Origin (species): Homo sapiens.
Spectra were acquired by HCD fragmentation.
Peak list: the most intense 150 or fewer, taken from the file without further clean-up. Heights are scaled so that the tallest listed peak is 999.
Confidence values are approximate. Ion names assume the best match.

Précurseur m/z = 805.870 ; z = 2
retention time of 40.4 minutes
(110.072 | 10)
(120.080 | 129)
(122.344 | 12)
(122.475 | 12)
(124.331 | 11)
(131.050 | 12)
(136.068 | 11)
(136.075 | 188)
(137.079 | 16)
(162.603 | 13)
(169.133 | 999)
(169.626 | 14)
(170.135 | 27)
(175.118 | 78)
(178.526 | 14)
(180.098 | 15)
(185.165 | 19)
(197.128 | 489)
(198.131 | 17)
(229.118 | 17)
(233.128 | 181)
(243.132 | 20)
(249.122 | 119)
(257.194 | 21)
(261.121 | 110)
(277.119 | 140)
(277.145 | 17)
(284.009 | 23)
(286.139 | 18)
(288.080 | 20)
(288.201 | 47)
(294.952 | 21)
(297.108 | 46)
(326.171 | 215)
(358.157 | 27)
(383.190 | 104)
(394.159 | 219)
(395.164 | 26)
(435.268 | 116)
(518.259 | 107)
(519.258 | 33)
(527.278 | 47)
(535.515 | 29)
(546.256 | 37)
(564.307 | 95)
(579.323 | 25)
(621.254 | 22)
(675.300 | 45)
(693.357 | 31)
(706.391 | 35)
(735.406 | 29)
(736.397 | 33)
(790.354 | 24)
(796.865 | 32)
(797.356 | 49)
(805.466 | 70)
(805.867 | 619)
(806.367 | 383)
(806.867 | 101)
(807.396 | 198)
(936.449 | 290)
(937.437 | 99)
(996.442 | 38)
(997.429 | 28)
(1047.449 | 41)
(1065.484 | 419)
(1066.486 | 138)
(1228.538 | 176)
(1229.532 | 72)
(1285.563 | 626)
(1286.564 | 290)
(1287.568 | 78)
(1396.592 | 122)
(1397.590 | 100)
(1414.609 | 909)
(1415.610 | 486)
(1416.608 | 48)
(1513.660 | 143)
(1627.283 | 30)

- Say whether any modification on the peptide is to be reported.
  Modifications to report: none.

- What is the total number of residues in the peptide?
  Number of residues: 13.

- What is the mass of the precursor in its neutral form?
  With 1.00728 as the proton mass, (m/z − 1.00728) × 2 = 1609.725 Da.

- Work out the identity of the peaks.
  175.118 -> y1, 288.201 -> y2, 435.268 -> y3, 564.307 -> y4, 693.357 -> y5, 936.449 -> y7, 1065.484 -> y8, 1228.538 -> y9, 1285.563 -> y10, 1414.609 -> y11, 1513.660 -> y12, 197.128 -> b2, 326.171 -> b3, 383.190 -> b4, 546.256 -> b5, 675.300 -> b6, 790.354 -> y6-NH3, 1396.592 -> y11-H2O, 169.133 -> a2, 518.259 -> a5, 796.865 -> p-H2O(2+), 797.356 -> p-NH3(2+), 805.867 -> p(2+), 229.118 -> int. VE, 249.122 -> int. EF-CO, 277.119 -> int. EF, 286.139 -> int. VEG, 120.080 -> imm(F), 136.075 -> imm(Y), 137.079 -> imm(Y)+i, 170.135 -> a2+i, 198.131 -> b2+i, 519.258 -> a5+i, 806.367 -> p(2+)+i, 806.867 -> p(2+)+2i, 1066.486 -> y8+i, 1229.532 -> y9+i, 1286.564 -> y10+i, 1287.568 -> y10+2i, 1397.590 -> y11-H2O+i, 1415.610 -> y11+i, 1416.608 -> y11+2i

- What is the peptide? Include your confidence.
  PVEGYEENEEFLR
P(correct): 99%
Competing matches: n/a

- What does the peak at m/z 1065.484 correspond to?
  m/z 1065.484, ion y8, the last 8 residues (EENEEFLR), charge 1+.

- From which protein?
  Multifunctional methyltransferase subunit TRM112-like protein (TRMT112, Q9UI30), residues 70 to 82.

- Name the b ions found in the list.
  b2, b3, b4, b5 and b6.

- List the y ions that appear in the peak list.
  y1, y2, y3, y4, y5, y7, y8, y9, y10, y11 and y12.